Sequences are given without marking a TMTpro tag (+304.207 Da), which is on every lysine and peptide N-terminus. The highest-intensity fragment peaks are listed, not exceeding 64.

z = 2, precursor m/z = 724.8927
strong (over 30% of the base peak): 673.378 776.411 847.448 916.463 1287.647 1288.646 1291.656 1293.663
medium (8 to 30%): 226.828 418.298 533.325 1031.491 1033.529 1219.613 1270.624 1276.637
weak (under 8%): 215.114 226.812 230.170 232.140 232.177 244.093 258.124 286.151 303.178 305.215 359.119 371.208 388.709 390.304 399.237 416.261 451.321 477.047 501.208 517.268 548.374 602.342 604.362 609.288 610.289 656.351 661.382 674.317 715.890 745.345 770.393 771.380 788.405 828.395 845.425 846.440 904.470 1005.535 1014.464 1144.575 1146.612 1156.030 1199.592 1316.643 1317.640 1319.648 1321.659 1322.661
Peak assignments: y(2)-NH3 = 215.11; y(2) = 232.14; int. DAG = 244.09; int. AW = 258.12; y(3)-NH3 = 286.15; y(3) = 303.18; intact tag = 305.22; int. DAGD = 359.12; int. AWI = 371.21; a(1) = 390.30; y(4)-NH3 = 399.24; y(4) = 416.26; b(1) = 418.30; b(2) = 533.33; y(5) = 602.34; b(3) = 604.36; y(6)-NH3 = 656.35; b(4) = 661.38; y(6) = 673.38; precursor-H2O^2+ = 715.89; y(7)-H2O = 770.39; y(7)-NH3 = 771.38; b(5) = 776.41; y(7) = 788.41; y(8)-NH3 = 828.40; y(8) = 845.43; b(6) = 847.45; y(9) = 916.46; a(7) = 1005.54; y(10)-NH3 = 1014.46; y(10) = 1031.49; b(7) = 1033.53; b(8) = 1146.61
Leading candidate: LDAGDAWIAGR - 99%
Elemental formula: C58[13C]7H102N16[15N]2O19
Backbone bonds with an ion: 9 of 10
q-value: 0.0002
From protein: FHA domain-containing protein (Bd0474, Q6MQJ2)

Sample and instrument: Organism: Bdellovibrio bacteriovorus HD100. Sample conditions: strain: HD100 and K-12 MG1655; material: cell pellet; genotype: wild type; medium: Ca/HEPES buffer. Cleaved with trypsin. Instrument: Orbitrap Fusion Lumos.